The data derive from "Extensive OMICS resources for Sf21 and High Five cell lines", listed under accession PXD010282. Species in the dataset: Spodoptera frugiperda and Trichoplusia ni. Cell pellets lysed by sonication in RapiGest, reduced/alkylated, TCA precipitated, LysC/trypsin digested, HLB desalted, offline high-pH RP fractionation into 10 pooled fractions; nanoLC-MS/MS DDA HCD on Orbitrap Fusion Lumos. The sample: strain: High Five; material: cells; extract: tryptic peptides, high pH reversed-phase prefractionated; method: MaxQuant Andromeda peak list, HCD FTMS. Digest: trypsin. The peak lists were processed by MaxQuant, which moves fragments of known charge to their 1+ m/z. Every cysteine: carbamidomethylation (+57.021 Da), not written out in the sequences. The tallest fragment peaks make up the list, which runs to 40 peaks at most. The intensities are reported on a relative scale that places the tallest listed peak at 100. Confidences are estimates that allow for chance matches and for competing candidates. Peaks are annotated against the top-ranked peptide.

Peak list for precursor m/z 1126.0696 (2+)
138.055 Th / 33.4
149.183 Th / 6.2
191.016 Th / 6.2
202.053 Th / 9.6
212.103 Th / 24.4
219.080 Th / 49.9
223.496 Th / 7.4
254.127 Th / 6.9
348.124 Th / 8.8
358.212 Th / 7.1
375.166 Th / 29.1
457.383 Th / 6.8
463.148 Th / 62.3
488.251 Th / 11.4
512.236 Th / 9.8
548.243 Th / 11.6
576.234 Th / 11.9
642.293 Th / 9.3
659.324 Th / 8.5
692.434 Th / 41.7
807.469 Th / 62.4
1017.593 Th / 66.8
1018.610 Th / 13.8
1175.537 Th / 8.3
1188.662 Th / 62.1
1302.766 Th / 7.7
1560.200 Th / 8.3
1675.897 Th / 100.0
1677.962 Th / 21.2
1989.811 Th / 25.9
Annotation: int(PN) 212.103 | b2 219.080 | b3 348.124 | int(PNY) 375.166 | b4 463.148 | int(IPNY) 488.251 | b5-CH4SO 512.236 | b5 576.234 | y6 692.434 | y7 807.469 | y9 1017.593 | y11 1188.662 | y15 1675.897
Call: AM(ox)EDIPNYLGNPIN(deam)AFTLIK, fairly confident
Elemental formula: C102H159N23O32S
Precursor mass error: +0.2 ppm
Matched intensity: 73%
Bond coverage: 8 of 19
Neutral mass: 2250.125 Da
Order not fixed by the main ion series: A1-M2, P6-L9, G10-N11, P12-I13, A15-K20